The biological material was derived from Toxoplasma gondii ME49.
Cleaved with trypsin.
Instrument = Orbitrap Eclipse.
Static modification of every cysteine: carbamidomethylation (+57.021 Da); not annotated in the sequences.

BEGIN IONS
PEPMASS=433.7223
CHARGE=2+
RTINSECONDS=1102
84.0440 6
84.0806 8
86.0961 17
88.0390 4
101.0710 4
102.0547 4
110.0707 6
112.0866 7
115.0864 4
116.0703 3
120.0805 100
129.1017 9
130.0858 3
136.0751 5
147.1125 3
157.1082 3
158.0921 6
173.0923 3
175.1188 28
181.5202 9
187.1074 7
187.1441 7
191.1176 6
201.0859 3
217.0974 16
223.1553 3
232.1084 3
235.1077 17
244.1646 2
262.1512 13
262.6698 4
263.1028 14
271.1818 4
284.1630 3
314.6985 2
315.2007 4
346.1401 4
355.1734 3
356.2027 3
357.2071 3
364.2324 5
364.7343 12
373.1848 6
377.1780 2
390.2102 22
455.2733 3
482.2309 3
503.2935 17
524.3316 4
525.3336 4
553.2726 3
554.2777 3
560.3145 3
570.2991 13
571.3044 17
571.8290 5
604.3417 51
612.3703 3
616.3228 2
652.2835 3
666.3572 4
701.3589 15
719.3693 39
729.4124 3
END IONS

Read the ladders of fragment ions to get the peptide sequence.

The precursor appears at m/z 433.7223 with charge 2+; its neutral mass is 865.430 Da.

Beginning at water plus a proton (19.018), read the y ions from the C-terminus:
y1 175.1188: +156.1010 = R
y2 262.1512: +87.0324 = S
y3 390.2102: +128.0590 = Q
y4 503.2935: +113.0833 = L/I
y5 604.3417: +101.0482 = T
y6 719.3693: +115.0276 = D
What is left from the last y ion to MH+: 147.07 = F

Answer: the peptide is FDTIQSR, with calculated mass 865.429 Da. The steps do not tell L from I, so the letters chosen there are not shown by the ladders.

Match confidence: very strong, 99%
Fragment assignments: immonium F = 120.0805, y5 = 604.3417, y6 = 719.3693, y1 = 175.1188, y3 = 390.2102, y4 = 503.2935, a2 = 235.1077, immonium L/I = 86.0961, y6-H2O = 701.3589, b2 = 263.1028, y2 = 262.1512, immonium R-NH3 = 112.0866, y3-NH3 = 373.1848, y1-NH3 = 158.0921, immonium Q-NH3 = 84.0440, immonium D = 88.0390, immonium Q = 101.0710, b3-H2O = 346.1401, y1-H2O = 157.1082